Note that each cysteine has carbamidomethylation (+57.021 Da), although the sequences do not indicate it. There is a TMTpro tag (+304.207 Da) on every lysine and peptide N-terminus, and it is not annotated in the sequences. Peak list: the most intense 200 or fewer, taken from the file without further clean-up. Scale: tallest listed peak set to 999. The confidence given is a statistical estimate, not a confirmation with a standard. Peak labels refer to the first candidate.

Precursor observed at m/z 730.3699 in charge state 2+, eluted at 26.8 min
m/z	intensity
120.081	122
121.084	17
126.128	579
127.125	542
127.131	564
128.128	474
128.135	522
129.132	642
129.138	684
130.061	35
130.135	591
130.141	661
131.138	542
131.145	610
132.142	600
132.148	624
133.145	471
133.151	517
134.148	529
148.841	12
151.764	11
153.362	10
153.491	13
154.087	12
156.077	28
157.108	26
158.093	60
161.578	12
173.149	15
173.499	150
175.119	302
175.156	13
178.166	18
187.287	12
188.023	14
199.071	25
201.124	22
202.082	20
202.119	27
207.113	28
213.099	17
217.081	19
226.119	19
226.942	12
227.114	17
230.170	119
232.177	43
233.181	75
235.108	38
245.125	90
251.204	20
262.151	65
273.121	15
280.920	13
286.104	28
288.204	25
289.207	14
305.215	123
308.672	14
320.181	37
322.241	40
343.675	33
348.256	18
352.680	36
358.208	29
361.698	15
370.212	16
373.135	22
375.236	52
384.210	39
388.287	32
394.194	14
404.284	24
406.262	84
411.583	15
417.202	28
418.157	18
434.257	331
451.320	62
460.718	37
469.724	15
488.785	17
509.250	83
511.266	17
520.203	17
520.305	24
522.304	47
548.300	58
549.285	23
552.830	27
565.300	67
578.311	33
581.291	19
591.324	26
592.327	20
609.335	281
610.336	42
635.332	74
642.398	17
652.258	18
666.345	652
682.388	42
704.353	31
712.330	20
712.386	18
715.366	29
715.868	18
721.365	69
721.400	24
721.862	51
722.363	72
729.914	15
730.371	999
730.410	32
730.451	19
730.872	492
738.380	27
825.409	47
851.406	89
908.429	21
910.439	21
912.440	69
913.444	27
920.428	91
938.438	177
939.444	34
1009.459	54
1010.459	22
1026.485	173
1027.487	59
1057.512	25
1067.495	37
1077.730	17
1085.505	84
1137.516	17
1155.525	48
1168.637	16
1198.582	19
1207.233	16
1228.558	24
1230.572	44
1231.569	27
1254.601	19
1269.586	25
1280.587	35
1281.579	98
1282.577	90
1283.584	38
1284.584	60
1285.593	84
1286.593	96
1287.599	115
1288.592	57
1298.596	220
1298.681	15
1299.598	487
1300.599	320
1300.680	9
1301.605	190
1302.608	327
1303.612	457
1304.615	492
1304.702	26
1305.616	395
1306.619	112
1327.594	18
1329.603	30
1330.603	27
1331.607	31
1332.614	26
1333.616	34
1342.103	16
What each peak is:
175.12  y1+
262.15  y2+
375.24  y3+
522.30  y4+
609.34  y5+
738.38  y6+
825.41  y7+
912.44  y8+
1026.49  y9+
434.26  b1+
548.30  b2+
635.33  b3+
722.36  b4+
851.41  b5+
938.44  b6+
1085.51  b7+
1198.58  b8+
157.11  y1-H2O+
158.09  y1-NH3+
245.13  y2-NH3+
358.21  y3-NH3+
591.32  y5-H2O+
1009.46  y9-NH3+
704.35  b4-H2O+
920.43  b6-H2O+
1067.50  b7-H2O+
406.26  a1+
520.31  a2+
910.44  a6+
1057.51  a7+
721.37  p-H2O++
730.37  p++
418.16  NSSE internal
120.08  Imm-F
305.22  tag ion
126.13  reporter
127.13  reporter
127.13  reporter
128.13  reporter
128.14  reporter
129.13  reporter
129.14  reporter
130.14  reporter
130.14  reporter
131.14  reporter
131.15  reporter
132.14  reporter
132.15  reporter
133.15  reporter
133.15  reporter
134.15  reporter
121.08  Imm-F 13C
592.33  y5-H2O+ 13C
610.34  y5+ 13C
721.86  p-H2O++ 13C
730.87  p++ 13C
913.44  y8+ 13C
939.44  b6+ 13C
1010.46  y9-NH3+ 13C
1027.49  y9+ 13C
Possible peptides:
#1 ENSSESFISR | near certain
Mods: only the fixed ones
Elemental formula: C55[13C]7H99N15[15N]2O23
Mass error: -1.6 ppm
Explained intensity: 67%
Precursor neutral mass: 1458.725 Da
Order not fixed by the main ion series: none

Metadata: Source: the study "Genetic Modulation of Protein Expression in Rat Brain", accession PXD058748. The sample originates from Rattus norvegicus. Experimental condition: material: whole brain. Digest: trypsin. Instrument: Orbitrap Fusion, HCD.